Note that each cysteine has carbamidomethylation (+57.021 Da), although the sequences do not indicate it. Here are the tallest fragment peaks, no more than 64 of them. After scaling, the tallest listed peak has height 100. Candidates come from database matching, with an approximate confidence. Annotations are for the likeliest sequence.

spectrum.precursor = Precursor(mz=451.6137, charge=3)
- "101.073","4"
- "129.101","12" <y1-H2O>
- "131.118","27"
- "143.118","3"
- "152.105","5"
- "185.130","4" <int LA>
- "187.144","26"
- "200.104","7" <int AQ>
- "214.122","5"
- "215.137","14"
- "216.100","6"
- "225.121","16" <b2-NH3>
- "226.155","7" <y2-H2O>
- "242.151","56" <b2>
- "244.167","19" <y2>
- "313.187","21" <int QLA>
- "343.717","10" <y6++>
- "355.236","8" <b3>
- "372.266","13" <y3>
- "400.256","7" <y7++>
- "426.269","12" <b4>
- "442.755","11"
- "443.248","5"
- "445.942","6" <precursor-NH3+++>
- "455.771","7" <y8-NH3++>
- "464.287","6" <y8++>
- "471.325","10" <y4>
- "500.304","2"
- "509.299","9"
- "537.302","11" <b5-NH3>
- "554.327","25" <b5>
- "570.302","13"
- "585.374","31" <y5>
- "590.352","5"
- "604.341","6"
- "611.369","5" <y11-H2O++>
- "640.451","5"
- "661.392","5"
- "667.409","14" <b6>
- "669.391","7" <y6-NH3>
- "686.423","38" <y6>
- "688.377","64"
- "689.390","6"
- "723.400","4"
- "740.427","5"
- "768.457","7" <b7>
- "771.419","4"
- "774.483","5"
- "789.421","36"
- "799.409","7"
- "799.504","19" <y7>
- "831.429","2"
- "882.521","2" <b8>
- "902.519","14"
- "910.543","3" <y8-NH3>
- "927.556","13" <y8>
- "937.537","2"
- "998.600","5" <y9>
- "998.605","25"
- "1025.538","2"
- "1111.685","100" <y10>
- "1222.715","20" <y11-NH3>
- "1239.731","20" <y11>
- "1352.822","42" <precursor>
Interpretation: LQLAQITNVKPK (confidence 99%)
Monoisotopic mass: 1351.8187 Da
Error: +0.4 ppm
Intensity explained: 64%
Neutral mass: 1351.819 Da

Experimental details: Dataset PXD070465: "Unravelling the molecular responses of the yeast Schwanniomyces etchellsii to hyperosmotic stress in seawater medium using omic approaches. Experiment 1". The sample: organism: Schwanniomyces etchellsii; strain: CECT 11406; material: yeast cells. The peptides result from digestion with trypsin. Instrument: TripleTOF 6600+.